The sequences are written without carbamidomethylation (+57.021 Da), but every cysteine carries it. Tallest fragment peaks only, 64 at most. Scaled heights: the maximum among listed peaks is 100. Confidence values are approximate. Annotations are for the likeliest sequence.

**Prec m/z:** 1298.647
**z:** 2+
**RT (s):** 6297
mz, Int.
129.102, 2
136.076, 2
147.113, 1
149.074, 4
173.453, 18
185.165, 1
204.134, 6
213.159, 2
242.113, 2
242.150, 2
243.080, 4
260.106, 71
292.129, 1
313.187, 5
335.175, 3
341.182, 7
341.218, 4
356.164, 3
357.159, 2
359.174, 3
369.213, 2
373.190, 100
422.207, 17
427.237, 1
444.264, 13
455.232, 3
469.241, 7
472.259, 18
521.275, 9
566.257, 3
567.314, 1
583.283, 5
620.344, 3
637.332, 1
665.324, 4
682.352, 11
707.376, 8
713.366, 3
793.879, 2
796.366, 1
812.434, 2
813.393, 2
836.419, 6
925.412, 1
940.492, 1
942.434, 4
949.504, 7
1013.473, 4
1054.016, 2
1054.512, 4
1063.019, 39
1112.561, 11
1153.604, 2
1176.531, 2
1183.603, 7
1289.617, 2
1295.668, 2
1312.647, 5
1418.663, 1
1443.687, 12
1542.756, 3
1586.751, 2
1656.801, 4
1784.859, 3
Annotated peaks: 129.102 [y1-H2O] | 136.076 [Imm-Y] | 147.113 [y1] | 185.165 [internal-LV-CO] | 204.134 [y2] | 213.159 [internal-LV] | 242.113 [internal-PSG] | 242.150 [internal-QL] | 243.080 [b2-NH3] | 260.106 [b2] | 335.175 [y3] | 341.182 [internal-VPSG] | 341.218 [internal-QLV] | 356.164 [b3-NH3] | 373.190 [b3] | 422.207 [y4] | 444.264 [a4] | 455.232 [b4-NH3] | 469.241 [internal-PSGVQ] | 472.259 [b4] | 521.275 [y5] | 583.283 [internal-PSGVQN] | 620.344 [y6] | 707.376 [y7] | 713.366 [b7] | 812.434 [b8] | 836.419 [y8] | 940.492 [b9] | 949.504 [y9] | 1054.016 [y20-H2O 2+] | 1054.512 [y20-NH3 2+] | 1063.019 [y20 2+] | 1112.561 [y10] | 1153.604 [b11] | 1183.603 [y11] | 1312.647 [y12] | 1443.687 [y13] | 1542.756 [y14] | 1656.801 [y15] | 1784.859 [y16]
Candidate peptides:
1. MQLVPSGVQNVMEAYLESVVSMGK (99%)
Mods: none
Formula: C112H186N28O36S3
Calculated monoisotopic mass: 2595.2747 Da
Explained intensity: 83%
From protein: ATP synthase subunit a (atpB, A0AA86ANE9)
Precursor neutral mass: 2595.279 Da

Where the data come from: Species listed for the study: Sulfurospirillum multivorans and Sulfurospirillum cavolei NBRC 109482. The sample: material: cells; extract: crude extract, short SDS gel cleanup. The protein sample was treated with trypsin for digestion. The instrument in this experiment was Orbitrap Fusion; ions were fragmented by HCD.